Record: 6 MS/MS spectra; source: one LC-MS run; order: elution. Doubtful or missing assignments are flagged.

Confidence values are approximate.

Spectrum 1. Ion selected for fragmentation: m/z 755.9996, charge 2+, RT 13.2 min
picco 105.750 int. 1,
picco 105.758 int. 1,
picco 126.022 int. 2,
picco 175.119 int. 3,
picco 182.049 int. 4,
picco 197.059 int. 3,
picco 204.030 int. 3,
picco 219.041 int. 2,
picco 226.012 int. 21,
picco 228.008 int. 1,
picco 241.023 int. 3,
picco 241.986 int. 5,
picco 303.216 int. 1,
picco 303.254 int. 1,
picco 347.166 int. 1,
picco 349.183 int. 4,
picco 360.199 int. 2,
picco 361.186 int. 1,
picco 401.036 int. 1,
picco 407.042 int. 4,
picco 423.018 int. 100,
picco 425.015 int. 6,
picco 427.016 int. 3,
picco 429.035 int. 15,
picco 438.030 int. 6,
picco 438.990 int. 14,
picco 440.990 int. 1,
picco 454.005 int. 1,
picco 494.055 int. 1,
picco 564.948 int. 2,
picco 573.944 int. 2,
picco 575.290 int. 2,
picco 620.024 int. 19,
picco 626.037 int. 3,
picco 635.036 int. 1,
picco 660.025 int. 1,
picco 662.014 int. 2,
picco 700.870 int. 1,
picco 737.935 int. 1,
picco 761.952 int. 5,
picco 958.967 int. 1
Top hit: unassigned

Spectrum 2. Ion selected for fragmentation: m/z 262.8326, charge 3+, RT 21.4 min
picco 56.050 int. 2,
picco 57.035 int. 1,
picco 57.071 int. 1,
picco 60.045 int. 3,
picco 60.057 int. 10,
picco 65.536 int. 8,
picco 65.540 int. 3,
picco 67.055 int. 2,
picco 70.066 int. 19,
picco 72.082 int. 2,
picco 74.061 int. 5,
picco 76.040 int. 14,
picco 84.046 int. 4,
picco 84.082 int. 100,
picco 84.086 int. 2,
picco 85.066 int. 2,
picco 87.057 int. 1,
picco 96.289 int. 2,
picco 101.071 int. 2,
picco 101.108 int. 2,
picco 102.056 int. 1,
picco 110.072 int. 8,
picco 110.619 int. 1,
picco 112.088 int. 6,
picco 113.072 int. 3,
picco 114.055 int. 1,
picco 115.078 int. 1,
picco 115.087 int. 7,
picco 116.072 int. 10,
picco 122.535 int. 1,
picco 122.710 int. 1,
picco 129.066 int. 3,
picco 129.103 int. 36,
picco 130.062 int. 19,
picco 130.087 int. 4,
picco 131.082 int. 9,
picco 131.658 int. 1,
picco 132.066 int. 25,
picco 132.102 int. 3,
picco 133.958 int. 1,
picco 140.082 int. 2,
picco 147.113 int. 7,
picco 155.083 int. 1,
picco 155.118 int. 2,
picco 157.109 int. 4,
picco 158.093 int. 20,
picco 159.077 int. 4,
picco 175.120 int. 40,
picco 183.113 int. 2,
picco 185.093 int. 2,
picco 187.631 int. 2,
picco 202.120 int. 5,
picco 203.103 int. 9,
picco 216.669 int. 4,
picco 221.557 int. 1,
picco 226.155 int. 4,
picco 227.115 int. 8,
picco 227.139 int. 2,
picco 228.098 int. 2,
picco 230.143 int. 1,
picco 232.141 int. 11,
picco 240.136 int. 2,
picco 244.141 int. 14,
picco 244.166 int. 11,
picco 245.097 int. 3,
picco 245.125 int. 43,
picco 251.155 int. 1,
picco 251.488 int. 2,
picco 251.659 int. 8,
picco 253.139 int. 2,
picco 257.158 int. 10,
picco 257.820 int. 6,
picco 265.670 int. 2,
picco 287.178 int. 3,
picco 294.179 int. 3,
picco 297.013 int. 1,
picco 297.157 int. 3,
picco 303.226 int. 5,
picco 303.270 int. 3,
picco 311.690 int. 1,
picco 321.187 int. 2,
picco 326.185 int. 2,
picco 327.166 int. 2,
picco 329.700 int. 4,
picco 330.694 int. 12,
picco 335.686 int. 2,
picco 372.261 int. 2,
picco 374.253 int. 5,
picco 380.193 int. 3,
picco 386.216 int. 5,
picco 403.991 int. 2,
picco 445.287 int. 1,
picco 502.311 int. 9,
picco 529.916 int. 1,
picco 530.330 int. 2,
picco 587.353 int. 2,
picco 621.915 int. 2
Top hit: KAGGTKPK
ID confidence: probable, 90%
Fragment ions:
immonium P	70.066
y1++	74.061
immonium K-NH3	84.082
a1	101.108
y1-H2O	129.103
y1-NH3	130.087
y1	147.113
b2-NH3	183.113
y2-H2O	226.155
y2-NH3	227.139
b3-NH3	240.136
y2	244.166
b3	257.158
y5++	265.670
y6++	294.179
b4-NH3	297.157
b7-H2O++	311.690
y7-NH3++	321.187
y7++	329.700
y3	372.261
y5	530.330
y6	587.353

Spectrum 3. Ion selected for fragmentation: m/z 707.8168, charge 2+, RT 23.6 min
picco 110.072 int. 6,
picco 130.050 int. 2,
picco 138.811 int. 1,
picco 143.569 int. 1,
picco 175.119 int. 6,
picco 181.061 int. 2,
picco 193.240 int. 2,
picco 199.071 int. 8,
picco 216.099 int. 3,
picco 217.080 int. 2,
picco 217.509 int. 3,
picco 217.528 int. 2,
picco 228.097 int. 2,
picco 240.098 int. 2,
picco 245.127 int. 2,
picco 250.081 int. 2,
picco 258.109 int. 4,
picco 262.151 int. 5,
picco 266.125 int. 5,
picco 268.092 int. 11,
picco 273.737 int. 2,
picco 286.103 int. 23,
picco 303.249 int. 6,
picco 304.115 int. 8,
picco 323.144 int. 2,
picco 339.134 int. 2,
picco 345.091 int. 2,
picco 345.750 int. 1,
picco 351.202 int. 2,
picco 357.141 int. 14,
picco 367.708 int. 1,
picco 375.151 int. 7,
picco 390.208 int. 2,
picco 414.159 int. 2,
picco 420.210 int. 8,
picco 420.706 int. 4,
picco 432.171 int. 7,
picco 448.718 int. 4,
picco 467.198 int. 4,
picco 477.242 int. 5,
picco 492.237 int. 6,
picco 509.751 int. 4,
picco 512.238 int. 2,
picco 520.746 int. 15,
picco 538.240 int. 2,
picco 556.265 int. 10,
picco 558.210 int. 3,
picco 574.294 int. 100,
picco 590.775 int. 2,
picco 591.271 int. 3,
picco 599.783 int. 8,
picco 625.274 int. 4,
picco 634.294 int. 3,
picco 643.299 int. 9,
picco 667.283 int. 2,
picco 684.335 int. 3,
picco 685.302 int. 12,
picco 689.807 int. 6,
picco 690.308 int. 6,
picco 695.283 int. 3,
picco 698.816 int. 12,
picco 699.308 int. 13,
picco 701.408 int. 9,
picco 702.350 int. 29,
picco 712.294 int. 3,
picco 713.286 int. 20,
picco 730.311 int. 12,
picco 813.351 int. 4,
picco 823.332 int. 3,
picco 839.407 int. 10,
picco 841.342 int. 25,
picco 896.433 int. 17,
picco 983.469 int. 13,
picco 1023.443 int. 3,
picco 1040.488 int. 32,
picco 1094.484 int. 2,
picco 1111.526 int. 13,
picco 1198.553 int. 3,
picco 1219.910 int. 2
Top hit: [Acetyl]-SSSAGSGHQPSQSR
ID confidence: confident, 99%
Fragment ions:
immonium H	110.072
b1	130.050
y1	175.119
b2-H2O	199.071
internal SQ	216.099
b2	217.080
y2-NH3	245.127
y2	262.151
internal HQ	266.125
b3-H2O	286.103
b3	304.115
internal GHQ	323.144
b8++	357.141
b4	375.151
y3	390.208
b5-H2O	414.159
y7++	420.210
b5	432.171
y8++	448.718
y4	477.242
y9++	492.237
y10-NH3++	512.238
y10++	520.746
y11++	556.265
b7-H2O	558.210
y5	574.294
y12-H2O++	590.775
y12-NH3++	591.271
y12++	599.783
y13-H2O++	634.294
y13++	643.299
y6-H2O	684.335
b8-H2O	695.283
precursor-H2O++	698.816
precursor-NH3++	699.308
y6	702.350
b8	713.286
a9	813.351
b9-H2O	823.332
y7	839.407
b9	841.342
y8	896.433
y9	983.469
y10	1040.488
y11-NH3	1094.484
y11	1111.526
y12	1198.553

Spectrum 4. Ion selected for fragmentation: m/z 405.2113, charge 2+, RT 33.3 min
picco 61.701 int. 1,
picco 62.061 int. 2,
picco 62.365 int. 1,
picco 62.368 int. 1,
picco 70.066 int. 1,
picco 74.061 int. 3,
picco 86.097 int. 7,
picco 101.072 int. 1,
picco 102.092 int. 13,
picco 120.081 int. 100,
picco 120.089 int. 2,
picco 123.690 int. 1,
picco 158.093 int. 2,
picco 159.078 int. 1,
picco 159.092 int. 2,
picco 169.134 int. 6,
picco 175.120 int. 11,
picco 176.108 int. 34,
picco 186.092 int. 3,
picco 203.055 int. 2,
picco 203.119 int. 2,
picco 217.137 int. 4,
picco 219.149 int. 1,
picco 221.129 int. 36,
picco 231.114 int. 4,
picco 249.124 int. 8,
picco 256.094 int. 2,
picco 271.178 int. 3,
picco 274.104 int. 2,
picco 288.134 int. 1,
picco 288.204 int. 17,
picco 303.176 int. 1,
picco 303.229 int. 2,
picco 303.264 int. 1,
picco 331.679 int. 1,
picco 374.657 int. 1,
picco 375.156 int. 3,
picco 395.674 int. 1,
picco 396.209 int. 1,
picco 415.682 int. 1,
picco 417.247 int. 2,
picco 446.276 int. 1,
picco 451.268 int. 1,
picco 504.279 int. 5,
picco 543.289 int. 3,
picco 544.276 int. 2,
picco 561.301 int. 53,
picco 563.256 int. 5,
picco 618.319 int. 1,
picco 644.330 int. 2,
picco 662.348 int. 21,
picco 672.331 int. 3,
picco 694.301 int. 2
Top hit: FTGSEIR
ID confidence: probable, 95%
Fragment ions:
immonium T	74.061
immonium L/I	86.097
immonium F	120.081
y1-NH3	158.093
internal TG	159.078
y1	175.120
a2	221.129
b2-H2O	231.114
b2	249.124
internal GSE-H2O	256.094
y2-NH3	271.178
internal GSE	274.104
b3-H2O	288.134
y2	288.204
y6++	331.679
precursor-H2O++	396.209
y3	417.247
y4	504.279
y5-H2O	543.289
y5-NH3	544.276
y5	561.301
y6	662.348

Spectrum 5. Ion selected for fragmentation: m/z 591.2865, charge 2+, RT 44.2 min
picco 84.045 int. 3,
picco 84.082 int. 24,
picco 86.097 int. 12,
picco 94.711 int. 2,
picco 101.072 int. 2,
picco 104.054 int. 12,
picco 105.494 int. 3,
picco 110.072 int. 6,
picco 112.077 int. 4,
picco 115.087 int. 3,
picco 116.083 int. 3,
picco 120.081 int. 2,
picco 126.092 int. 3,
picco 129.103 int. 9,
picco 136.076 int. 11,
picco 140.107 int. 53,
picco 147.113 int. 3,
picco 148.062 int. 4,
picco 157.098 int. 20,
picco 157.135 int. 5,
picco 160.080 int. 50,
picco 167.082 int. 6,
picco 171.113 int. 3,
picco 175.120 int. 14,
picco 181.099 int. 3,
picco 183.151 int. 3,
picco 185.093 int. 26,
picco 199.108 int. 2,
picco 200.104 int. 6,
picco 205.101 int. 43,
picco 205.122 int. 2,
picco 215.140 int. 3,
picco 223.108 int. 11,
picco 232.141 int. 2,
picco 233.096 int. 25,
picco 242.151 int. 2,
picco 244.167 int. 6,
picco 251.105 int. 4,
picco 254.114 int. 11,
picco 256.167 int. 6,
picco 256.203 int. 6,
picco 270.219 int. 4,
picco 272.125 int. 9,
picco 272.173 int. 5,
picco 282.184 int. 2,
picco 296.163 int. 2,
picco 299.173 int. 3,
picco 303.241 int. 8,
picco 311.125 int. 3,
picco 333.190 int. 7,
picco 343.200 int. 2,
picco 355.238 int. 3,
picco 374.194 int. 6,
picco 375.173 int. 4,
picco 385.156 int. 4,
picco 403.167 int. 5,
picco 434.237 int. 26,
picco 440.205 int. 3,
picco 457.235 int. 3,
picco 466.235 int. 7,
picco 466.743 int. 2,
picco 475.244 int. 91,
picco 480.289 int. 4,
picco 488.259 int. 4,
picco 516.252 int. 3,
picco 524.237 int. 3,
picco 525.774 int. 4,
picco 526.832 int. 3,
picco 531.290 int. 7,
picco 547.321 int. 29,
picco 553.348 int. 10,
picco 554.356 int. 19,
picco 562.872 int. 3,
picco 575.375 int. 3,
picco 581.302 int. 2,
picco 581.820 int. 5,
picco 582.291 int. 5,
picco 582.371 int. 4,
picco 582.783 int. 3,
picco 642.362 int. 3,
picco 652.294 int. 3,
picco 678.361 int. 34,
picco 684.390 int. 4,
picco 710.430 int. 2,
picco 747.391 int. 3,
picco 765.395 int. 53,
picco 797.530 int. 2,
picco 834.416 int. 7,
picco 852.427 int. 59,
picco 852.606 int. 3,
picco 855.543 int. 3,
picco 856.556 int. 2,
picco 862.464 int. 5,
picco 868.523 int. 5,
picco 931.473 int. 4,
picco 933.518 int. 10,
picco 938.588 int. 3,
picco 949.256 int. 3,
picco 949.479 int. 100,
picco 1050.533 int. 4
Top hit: MTPSSMLTTGR
ID confidence: confident, 99%
Fragment ions:
immonium L/I	86.097
immonium M	104.054
internal PS-CO	157.098
internal PS-H2O	167.082
internal TP-CO	171.113
y1	175.120
internal TP-H2O	181.099
internal PS	185.093
internal TP	199.108
a2	205.101
internal LT	215.140
y2	232.141
b2	233.096
internal PSS-H2O	254.114
internal PSS	272.125
y3	333.190
y7-H2O++	374.194
internal PSSM	403.167
y4	434.237
y9-H2O++	466.235
y9++	475.244
internal PSSML	516.252
y5	547.321
y6	678.361
y7-H2O	747.391
y7	765.395
y8-H2O	834.416
y8	852.427
y9-H2O	931.473
y9	949.479
y10	1050.533

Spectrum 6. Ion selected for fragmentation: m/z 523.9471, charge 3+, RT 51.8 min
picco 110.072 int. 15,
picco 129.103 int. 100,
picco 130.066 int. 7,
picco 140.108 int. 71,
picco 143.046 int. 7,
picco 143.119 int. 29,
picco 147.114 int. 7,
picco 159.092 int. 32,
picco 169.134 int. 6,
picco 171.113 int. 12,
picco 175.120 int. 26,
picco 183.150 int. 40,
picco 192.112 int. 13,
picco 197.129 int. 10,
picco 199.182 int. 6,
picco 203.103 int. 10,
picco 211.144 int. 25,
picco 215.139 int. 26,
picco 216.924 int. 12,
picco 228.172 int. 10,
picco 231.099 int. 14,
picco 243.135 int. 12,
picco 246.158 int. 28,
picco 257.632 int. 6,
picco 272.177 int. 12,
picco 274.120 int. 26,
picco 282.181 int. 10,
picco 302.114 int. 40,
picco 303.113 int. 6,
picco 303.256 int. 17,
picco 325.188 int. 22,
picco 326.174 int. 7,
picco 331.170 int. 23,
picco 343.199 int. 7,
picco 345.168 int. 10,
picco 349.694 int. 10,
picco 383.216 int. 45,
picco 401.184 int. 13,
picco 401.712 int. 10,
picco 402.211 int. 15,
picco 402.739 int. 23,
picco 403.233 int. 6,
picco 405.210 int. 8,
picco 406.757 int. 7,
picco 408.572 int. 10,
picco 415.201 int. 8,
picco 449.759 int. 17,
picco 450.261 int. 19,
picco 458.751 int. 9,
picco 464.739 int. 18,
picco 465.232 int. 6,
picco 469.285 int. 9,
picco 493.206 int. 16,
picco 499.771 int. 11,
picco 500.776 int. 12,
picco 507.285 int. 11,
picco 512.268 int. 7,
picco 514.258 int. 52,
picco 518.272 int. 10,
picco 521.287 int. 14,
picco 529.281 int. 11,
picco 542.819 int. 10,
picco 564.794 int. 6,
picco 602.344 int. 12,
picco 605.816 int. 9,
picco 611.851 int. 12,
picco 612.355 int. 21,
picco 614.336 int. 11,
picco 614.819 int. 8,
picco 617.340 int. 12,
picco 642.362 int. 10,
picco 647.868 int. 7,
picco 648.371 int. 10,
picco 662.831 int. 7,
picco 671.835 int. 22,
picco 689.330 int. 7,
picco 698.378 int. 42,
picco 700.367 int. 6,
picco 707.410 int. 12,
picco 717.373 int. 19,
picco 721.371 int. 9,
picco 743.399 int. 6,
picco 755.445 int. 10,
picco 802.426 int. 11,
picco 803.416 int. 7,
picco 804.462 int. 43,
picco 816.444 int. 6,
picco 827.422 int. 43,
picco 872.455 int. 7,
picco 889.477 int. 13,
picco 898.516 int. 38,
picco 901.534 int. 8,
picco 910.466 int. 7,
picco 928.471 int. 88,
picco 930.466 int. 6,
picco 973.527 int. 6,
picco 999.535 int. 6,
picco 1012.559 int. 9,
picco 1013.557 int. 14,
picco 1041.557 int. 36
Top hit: not identified

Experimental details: Sample origin: Homo sapiens. The enzyme used for digestion was trypsin. Instrument and fragmentation method: Q Exactive HF, HCD.